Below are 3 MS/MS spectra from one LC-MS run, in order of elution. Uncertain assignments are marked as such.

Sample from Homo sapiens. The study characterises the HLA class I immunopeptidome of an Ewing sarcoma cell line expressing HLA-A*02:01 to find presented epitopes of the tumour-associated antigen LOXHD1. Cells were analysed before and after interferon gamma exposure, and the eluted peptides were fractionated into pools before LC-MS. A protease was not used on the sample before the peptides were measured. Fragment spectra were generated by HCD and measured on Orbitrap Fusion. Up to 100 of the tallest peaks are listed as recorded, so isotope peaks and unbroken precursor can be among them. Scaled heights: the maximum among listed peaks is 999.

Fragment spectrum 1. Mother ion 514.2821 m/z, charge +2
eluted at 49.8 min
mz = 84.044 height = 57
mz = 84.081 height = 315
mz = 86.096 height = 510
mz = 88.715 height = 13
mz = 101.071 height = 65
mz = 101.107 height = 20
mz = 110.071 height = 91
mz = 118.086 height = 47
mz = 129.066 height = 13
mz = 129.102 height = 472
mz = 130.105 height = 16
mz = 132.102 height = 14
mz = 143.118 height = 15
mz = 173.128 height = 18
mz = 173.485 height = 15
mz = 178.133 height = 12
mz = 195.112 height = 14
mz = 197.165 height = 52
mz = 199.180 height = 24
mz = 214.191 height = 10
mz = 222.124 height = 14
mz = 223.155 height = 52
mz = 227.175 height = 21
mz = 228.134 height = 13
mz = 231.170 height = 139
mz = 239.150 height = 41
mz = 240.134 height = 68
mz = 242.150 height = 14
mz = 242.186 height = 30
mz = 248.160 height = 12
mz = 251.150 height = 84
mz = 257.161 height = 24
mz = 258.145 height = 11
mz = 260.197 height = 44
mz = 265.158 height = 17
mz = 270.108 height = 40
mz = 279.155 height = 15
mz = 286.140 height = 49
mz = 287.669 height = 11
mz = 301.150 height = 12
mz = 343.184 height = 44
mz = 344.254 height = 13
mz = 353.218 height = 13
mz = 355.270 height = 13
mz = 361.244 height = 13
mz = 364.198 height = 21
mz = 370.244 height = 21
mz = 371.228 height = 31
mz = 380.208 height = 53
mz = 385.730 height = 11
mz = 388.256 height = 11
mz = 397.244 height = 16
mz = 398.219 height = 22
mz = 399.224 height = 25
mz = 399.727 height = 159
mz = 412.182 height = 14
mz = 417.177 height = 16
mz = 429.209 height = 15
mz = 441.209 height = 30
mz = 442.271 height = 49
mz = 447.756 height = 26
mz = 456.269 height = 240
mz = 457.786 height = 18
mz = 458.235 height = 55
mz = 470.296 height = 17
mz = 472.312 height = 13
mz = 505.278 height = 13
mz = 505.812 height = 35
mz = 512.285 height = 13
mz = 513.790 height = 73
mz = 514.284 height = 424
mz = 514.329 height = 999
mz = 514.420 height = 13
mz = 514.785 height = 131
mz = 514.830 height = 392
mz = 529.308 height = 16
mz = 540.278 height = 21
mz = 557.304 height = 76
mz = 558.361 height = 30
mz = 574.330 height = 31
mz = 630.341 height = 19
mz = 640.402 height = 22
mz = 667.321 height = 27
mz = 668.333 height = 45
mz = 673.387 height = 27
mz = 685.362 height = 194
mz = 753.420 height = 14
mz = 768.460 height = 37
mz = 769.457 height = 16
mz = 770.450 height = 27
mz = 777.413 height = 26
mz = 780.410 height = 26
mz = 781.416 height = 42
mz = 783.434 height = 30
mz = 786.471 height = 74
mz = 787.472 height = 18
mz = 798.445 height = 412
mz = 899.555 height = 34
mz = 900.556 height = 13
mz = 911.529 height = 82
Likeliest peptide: unknown

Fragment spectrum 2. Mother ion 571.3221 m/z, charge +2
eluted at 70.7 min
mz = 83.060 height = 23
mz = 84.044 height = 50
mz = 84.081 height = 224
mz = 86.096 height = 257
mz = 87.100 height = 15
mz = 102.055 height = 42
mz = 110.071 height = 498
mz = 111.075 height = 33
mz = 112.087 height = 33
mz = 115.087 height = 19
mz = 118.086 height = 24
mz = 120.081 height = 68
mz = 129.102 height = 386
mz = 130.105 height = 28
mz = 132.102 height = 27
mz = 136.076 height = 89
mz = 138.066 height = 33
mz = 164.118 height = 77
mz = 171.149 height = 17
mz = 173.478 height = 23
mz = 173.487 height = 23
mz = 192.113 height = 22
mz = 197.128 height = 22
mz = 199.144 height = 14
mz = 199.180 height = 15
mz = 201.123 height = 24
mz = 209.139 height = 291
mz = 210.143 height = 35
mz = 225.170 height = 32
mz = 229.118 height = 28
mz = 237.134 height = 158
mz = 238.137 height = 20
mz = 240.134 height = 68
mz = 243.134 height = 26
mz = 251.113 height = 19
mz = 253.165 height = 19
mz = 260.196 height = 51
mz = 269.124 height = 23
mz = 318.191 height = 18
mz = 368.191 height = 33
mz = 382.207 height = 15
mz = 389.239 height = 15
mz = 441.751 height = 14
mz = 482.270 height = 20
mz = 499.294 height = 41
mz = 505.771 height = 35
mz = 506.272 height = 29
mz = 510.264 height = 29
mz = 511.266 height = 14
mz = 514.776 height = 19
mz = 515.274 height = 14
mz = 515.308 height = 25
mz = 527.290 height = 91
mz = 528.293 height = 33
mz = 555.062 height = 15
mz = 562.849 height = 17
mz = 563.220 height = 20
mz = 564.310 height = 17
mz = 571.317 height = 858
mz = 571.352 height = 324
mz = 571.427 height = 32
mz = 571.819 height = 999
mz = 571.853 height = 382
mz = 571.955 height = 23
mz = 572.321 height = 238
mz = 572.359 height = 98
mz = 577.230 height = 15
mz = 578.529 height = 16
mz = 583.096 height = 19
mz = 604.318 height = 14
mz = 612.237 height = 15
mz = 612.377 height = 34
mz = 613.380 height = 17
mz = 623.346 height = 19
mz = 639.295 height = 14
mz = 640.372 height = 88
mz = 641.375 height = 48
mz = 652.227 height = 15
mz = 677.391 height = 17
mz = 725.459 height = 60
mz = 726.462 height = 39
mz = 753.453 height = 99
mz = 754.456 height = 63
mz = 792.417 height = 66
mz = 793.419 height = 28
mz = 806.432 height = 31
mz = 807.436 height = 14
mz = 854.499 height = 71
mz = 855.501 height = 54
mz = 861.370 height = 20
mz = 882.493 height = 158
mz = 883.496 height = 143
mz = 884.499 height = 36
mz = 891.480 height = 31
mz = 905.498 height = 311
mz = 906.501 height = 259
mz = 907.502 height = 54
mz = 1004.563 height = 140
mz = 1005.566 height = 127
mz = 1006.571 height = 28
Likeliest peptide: HVVERLFEI (0.95)
Annotated peaks: [(84.044, "imm. E-18"), (86.096, "imm. L/I"), (87.100, "imm. L/I isotope"), (102.055, "imm. E"), (110.071, "imm. H"), (111.075, "imm. H isotope"), (112.087, "imm. R-17"), (120.081, "imm. F"), (132.102, "y(1)"), (171.149, "internal-VV-28"), (199.144, "internal-VV"), (201.123, "internal-VE-28"), (209.139, "a(2)"), (210.143, "a(2) isotope"), (229.118, "internal-VE"), (237.134, "b(2)"), (238.137, "b(2) isotope"), (243.134, "y(2)-18"), (318.191, "b(3)-18"), (505.771, "b(8)(2+)"), (506.272, "b(8)(2+) isotope"), (571.317, "precursor(2+)"), (571.819, "precursor(2+) isotope"), (572.321, "precursor(2+) 2nd isotope"), (604.318, "b(5)-17"), (677.391, "y(5)"), (806.432, "y(6)"), (807.436, "y(6) isotope"), (905.498, "y(7)"), (906.501, "y(7) isotope"), (907.502, "y(7) 2nd isotope"), (1004.563, "y(8)"), (1005.566, "y(8) isotope"), (1006.571, "y(8) 2nd isotope")]

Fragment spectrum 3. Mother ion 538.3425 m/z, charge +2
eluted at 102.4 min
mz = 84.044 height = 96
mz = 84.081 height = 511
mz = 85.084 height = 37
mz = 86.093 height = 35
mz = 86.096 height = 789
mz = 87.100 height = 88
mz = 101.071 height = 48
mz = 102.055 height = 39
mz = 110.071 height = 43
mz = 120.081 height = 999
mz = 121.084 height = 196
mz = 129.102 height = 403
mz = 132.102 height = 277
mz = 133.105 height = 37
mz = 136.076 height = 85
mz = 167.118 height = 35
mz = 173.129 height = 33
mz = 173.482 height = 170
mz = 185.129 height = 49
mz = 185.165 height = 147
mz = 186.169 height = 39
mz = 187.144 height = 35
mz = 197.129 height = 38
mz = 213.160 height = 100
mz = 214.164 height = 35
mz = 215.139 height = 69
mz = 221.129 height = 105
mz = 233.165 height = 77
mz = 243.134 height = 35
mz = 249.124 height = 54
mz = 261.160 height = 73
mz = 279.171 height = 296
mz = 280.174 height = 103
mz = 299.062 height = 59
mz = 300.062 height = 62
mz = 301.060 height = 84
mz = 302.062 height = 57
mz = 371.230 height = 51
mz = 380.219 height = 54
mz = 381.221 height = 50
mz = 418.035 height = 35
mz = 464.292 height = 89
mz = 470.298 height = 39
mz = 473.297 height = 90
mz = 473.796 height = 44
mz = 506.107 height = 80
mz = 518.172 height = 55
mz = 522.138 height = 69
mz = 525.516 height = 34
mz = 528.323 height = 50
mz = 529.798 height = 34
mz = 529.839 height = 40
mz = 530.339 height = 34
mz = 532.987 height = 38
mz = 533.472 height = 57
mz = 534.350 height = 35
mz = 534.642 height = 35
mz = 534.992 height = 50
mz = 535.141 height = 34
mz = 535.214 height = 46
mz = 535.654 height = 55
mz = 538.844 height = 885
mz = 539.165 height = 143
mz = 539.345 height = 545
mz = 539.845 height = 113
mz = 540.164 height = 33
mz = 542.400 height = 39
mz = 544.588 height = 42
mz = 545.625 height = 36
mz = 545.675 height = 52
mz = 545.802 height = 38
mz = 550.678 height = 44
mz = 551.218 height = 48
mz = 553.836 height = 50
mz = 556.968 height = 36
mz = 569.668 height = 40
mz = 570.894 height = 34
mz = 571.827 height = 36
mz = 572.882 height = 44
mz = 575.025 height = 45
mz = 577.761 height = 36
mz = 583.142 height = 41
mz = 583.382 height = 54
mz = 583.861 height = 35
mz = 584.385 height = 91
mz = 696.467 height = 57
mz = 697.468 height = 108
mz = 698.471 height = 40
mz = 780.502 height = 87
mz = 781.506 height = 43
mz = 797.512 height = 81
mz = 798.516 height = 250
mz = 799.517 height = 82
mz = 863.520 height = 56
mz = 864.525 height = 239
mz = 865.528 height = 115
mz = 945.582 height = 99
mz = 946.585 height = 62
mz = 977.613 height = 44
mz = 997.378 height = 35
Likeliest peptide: LVIVSALTFI (0.80)
Annotated peaks: [(86.096, "imm. L/I"), (87.100, "imm. L/I isotope"), (120.081, "imm. F"), (121.084, "imm. F isotope"), (132.102, "y(1)"), (133.105, "y(1) isotope"), (185.165, "a(2)"), (186.169, "a(2) isotope"), (213.160, "b(2)"), (214.164, "b(2) isotope"), (261.160, "y(2)-18"), (279.171, "y(2)"), (280.174, "y(2) isotope"), (371.230, "internal-IVSA"), (380.219, "y(3)"), (583.382, "b(6)"), (696.467, "b(7)"), (797.512, "b(8)"), (863.520, "y(8)")]